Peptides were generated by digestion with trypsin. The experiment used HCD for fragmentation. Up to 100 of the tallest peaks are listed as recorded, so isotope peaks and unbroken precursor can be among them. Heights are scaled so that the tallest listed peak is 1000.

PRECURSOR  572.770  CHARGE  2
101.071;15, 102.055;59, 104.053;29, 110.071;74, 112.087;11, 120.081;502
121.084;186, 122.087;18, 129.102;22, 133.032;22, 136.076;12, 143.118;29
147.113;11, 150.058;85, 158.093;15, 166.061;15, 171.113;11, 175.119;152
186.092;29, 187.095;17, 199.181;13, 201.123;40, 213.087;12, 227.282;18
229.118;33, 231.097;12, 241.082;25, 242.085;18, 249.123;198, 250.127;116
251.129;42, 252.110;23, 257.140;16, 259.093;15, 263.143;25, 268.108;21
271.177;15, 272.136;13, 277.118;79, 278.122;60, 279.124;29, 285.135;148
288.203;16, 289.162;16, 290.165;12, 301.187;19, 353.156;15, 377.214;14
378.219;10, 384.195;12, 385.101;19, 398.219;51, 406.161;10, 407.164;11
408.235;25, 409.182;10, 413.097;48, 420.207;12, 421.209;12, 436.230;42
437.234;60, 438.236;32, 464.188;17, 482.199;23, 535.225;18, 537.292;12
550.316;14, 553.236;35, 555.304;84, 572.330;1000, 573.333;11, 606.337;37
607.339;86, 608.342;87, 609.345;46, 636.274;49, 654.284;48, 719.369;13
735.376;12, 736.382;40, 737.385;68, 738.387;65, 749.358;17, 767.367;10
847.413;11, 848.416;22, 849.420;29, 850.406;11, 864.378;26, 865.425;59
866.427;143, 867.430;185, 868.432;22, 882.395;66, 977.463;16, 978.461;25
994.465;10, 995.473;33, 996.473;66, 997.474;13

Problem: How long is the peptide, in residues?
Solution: It has 11 residues.

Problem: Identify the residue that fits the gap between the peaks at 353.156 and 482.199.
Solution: For a gap of 129.043, the match is glutamate (E), with residue mass 129.043.

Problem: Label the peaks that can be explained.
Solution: 150.058 = y1; 263.143 = y2; 252.110 = b3; 353.156 = b4; 482.199 = b5; 553.236 = b6; 277.118 = b6 2+; 654.284 = b7; 767.367 = b8; 882.395 = b9; 995.473 = b10; 464.188 = b5-H2O; 535.225 = b6-H2O; 636.274 = b7-H2O; 749.358 = b8-H2O; 864.378 = b9-H2O; 977.463 = b10-H2O; 102.055 = immonium E; 104.053 = immonium M; 110.071 = immonium H

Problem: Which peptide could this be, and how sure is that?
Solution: GGHTEATIDLM
Confidence in the match: 99%